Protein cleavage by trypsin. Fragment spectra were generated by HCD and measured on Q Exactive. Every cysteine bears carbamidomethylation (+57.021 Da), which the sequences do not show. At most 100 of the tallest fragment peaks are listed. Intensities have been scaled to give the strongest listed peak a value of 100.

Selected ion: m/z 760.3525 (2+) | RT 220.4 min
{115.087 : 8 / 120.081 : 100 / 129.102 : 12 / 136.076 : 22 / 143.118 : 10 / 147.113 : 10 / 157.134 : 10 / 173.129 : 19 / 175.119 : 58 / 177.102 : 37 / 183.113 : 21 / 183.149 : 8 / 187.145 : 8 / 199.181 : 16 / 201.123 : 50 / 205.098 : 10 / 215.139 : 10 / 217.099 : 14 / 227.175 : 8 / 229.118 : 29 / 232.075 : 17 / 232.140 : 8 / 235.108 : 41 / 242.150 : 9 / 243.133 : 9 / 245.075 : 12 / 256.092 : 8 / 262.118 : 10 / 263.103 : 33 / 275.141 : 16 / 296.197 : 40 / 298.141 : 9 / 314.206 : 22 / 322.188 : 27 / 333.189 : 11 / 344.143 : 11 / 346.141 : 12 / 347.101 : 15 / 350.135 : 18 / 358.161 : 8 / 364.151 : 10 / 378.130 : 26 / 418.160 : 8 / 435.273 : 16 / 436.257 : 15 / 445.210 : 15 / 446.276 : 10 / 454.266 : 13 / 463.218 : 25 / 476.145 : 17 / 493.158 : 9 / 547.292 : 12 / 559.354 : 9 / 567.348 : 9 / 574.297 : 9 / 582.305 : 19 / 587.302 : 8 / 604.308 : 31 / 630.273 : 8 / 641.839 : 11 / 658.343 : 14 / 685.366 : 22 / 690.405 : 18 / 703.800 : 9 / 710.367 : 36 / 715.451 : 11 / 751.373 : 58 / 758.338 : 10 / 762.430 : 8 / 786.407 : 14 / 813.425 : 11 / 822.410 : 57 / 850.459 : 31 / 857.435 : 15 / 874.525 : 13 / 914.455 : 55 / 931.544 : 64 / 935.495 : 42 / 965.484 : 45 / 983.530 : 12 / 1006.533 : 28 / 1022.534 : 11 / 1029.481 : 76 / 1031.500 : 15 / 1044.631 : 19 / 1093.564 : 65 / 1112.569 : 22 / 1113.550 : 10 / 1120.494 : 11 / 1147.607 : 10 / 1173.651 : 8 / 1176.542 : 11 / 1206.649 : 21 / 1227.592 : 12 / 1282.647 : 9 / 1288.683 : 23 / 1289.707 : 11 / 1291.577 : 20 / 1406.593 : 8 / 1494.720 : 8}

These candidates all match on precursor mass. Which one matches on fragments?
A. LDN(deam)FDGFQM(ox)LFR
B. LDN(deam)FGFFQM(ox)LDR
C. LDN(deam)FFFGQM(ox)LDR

Option A. The counts of b and y ions that match are 14 for A, 8 for B and 8 for C.

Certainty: confident, 99%
Ion assignments: 120.081 imm F; 175.119 y1; 201.123 a2; 229.118 b2; 322.188 y2; 344.143 b3; 378.130 DN(deam)F internal; 435.273 y3; 493.158 DN(deam)FD internal; 582.305 y4; 703.800 y11^2; 710.367 y5; 850.459 y7-CH4SO; 857.435 y6; 914.455 y7; 965.484 y8-CH4SO; 1029.481 y8; 1176.542 y9; 1291.577 y10; 1406.593 y11